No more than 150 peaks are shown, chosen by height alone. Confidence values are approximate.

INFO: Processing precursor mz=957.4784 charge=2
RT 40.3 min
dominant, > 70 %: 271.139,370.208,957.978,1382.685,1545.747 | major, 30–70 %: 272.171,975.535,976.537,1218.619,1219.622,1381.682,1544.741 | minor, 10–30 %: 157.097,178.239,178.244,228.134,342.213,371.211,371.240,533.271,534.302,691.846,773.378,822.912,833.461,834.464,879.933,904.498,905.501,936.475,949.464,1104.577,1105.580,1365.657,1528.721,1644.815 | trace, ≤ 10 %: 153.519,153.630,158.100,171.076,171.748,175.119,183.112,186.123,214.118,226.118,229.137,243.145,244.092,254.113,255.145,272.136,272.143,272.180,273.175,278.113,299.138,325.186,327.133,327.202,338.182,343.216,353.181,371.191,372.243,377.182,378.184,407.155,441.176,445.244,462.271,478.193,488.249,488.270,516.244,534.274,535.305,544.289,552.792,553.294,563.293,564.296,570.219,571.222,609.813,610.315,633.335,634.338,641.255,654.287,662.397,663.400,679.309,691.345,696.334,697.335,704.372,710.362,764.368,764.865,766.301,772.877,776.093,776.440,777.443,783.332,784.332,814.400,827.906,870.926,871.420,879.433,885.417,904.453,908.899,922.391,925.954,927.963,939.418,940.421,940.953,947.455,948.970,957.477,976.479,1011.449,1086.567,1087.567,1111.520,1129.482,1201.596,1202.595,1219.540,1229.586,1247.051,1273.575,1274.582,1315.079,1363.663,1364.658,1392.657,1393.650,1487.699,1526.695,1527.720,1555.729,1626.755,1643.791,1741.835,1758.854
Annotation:
y1	175.119
y2	272.171
y3	371.240
y4	534.302
y5	662.397
y6	776.440
y7	833.461
y8	904.498
y9	975.535
y9^2	488.270
y10	1104.577
y10^2	552.792
y11	1218.619
y11^2	609.813
y12	1381.682
y12^2	691.345
y13	1544.741
y13^2	772.877
y15^2	879.433
b1	157.097
b2	271.139
b3	370.208
b4	533.271
b5	696.334
b7	939.418
y2-17	255.145
y10-18	1086.567
y11-17	1201.596
y12-18	1363.663
y12-17	1364.658
y13-17	1527.720
y13-17^2	764.368
y15-17^2	870.926
b2-17	254.113
b3-17	353.181
b4-17	516.244
b5-17	679.309
b7-17	922.391
b13-17	1526.695
a2	243.145
a3	342.213
p-17^2	948.970
p^2	957.477
internal-NV-28	186.123
internal-NV	214.118
internal-NE	244.092
internal-YN	278.113
internal-YY-28	299.138
internal-YY	327.133
internal-NVY	377.182
internal-YNE	407.155
internal-YYN	441.176
internal-YNEA	478.193
internal-YYNE	570.219
b1 iso1	158.100
b2 iso1	272.143
y2 iso1	273.175
a3 iso1	343.216
b3 iso1	371.211
y3 iso1	372.243
internal-NVY iso1	378.184
b4 iso1	534.274
y4 iso1	535.305
y10^2 iso1	553.294
internal-YYNE iso1	571.222
y11^2 iso1	610.315
y5 iso1	663.400
b5 iso1	697.335
y13-17^2 iso1	764.865
y6 iso1	777.443
y7 iso1	834.464
y8 iso1	905.501
b7 iso1	940.421
y9 iso1	976.537
y10-18 iso1	1087.567
y10 iso1	1105.580
y11-17 iso1	1202.595
y11 iso1	1219.622
y12-17 iso1	1365.657
Match: [Carbamyl]-INVYYNEAAGNKYVPR (moderate, 80%) / anything else (very low, 20%)
Neutral mass: 1912.942 Da

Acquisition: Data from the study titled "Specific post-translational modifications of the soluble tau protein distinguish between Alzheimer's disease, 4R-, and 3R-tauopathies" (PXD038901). Derived from Homo sapiens. Recorded for this sample: material: post mortem brain cortex. Proteolysis: trypsin. Acquisition: HCD on Orbitrap Fusion Lumos.